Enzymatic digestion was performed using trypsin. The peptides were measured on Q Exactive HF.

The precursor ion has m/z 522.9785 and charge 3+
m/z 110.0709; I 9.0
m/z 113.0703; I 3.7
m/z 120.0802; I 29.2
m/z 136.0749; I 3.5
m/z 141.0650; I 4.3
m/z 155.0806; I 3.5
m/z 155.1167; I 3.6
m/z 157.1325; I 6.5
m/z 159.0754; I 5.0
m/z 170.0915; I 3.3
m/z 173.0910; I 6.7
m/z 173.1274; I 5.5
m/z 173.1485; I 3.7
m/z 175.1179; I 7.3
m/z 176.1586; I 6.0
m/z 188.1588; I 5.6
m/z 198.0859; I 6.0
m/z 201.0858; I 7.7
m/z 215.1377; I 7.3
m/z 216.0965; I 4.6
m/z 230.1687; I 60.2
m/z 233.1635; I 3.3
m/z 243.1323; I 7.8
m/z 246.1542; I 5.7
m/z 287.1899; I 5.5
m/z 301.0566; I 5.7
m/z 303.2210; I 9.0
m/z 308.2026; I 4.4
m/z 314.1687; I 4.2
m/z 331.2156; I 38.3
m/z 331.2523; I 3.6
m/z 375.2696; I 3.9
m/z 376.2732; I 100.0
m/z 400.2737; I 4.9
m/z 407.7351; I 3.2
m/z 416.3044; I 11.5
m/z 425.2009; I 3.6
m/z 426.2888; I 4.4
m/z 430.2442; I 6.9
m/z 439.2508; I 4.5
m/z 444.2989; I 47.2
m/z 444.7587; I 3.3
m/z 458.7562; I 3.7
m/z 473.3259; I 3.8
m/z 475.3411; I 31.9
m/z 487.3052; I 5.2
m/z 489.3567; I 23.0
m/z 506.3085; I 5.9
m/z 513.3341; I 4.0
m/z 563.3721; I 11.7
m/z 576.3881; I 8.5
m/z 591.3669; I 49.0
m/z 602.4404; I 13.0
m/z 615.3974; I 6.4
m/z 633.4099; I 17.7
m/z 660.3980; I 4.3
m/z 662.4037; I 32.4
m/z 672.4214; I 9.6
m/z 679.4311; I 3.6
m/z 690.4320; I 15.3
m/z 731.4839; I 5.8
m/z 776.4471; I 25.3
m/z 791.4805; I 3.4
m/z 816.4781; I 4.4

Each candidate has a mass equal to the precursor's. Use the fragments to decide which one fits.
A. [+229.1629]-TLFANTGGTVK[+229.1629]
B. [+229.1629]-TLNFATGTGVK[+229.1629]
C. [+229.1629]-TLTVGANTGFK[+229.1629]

A fits best. b and y ion matches: 11 for A, 8 for B and 3 for C.

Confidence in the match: almost certain
Assignments:
- y1 +K[+229.1629], 376.2732
- y2 +V, 475.3411
- y3 +T, 576.3881
- y4 +G, 633.4099
- y5 +G, 690.4320
- y6 +T, 791.4805
- b1 +[+229.1629]-T, 331.2156
- b2 +L, 444.2989
- b3 +F, 591.3669
- b4 +A, 662.4037
- b5 +N, 776.4471
- y4-H2O, 615.3974
- y4-H2O^2+, 308.2026
- y5-H2O, 672.4214
- b2-H2O, 426.2888
- a1, 303.2210
- a2, 416.3044
- a3, 563.3721
- internal TG-H2O, 141.0650
- internal TG, 159.0754
- internal NT-H2O, 198.0859
- internal NT, 216.0965
- immonium F, 120.0802
- intact tag, 230.1687